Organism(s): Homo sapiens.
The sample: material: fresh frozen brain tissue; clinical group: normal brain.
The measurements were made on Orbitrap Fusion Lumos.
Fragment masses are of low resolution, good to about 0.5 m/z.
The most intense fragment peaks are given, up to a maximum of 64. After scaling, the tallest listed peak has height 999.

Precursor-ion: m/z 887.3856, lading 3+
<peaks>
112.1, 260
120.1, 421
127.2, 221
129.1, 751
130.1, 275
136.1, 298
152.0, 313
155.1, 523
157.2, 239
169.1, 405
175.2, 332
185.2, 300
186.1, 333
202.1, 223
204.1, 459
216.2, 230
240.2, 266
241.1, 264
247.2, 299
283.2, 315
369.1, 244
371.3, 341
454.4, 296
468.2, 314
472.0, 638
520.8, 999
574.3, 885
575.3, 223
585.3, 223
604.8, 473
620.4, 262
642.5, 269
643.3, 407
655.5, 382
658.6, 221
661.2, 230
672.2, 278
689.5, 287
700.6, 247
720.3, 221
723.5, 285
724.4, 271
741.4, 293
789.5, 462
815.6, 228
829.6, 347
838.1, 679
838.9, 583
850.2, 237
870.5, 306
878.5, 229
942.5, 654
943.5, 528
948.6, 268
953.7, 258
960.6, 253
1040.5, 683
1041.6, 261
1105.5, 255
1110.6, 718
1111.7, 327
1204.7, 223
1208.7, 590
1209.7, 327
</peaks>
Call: SKETSSPGTDDVFTPAPSDS(+79.97)PSSQR
How sure: 0.95
Alternative assignments: -
Modified residues: phosphorylation on S20
Molecular formula: C106H167N30O48P
Share of listed intensity explained: 38%
Cleavages seen: 10 of 24
Protein match: Sodium/hydrogen exchanger 1 (SLC9A1, P19634)
What each peak is:
- y_1, 175.2
- y_5, 574.3
- y_6, 741.4
- y_6(2+), 371.3
- y_9, 1040.5
- y_9(2+), 520.8
- y_11, 1208.7
- y_12(2+), 655.5
- b_2, 216.2
- b_6, 620.4
- b_11, 1105.5
- b_12, 1204.7
- b_19(2+), 960.6
- y_1-H2O, 157.2
- y_9-H3PO4, 942.5
- y_11-H3PO4, 1110.6
- a_7, 689.5
- F immonium, 120.1
- y_5+i, 575.3
- y_9+i, 1041.6
- y_11+i, 1209.7